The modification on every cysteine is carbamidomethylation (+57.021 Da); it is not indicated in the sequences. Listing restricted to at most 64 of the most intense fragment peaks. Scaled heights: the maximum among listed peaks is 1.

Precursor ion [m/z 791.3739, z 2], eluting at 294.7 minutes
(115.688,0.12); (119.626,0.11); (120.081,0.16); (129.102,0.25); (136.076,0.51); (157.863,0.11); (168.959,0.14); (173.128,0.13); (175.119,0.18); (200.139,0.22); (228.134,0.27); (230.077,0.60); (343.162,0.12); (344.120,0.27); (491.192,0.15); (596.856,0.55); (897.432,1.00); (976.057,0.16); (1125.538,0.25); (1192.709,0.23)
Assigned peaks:
ion	m/z
y7	897.432
y9	1125.538
b2	230.077
b3	344.120
y1-H2O	129.102
int NL-CO	200.139
int NL	228.134
int NLD	343.162
imm(F)	120.081
Interpretation: DNNLDIPFEFTEK, probability 90%
Chemical formula: C71H104N16O25 | Monoisotopic mass: 1580.7359 Da | Precursor mass error: -1.6 ppm | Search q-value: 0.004 | From protein: NADH dehydrogenase [ubiquinone] flavoprotein 2, mitochondrial (TRIADDRAFT_24589, B3RVX4) | Position in protein: 6-18 | Observed mass: 1580.733 Da | Residues the ladder does not order: D1-N2, D5-I6, P7-K13

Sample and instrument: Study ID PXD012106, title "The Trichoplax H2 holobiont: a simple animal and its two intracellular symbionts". Species of origin: Trichoplax sp. H2. Conditions of this sample: material: whole animals. Proteins were cut into peptides with trypsin. Mass spectrometer: Q Exactive. Fragmentation method: HCD.